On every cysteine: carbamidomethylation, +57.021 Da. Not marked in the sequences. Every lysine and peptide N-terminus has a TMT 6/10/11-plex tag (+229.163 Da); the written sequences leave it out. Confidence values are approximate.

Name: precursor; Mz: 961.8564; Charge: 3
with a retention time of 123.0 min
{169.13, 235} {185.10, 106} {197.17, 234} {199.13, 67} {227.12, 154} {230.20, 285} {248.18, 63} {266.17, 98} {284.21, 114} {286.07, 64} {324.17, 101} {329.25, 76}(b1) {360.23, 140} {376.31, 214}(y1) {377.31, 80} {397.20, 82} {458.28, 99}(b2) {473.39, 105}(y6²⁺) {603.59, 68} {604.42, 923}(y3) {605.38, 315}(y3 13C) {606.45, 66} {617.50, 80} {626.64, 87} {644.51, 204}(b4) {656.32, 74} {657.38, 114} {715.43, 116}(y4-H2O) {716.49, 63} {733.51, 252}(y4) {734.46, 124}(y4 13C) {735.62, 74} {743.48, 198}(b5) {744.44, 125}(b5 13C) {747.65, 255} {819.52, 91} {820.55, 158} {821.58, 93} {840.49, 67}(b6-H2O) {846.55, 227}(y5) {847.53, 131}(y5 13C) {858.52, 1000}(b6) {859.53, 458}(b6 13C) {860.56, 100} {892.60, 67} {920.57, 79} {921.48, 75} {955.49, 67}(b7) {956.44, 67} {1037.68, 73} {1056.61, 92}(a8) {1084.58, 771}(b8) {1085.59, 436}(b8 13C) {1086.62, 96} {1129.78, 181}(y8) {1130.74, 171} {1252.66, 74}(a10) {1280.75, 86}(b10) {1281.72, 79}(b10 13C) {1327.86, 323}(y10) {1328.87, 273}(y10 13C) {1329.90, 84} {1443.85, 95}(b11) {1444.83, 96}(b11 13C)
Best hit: VEGEVDPEPVYIPTPSVIEPMK
Confidence in the match: 0.99
Monoisotopic mass: 2882.5393 Da
Mass error: +2.8 ppm
Share of listed intensity explained: 65%
Neutral mass: 2882.547 Da

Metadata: Organism of origin: Homo sapiens. Enzyme: trypsin. Fragmentation by HCD; spectra measured on Orbitrap Fusion. Expect fragment mass errors of up to 0.5 m/z.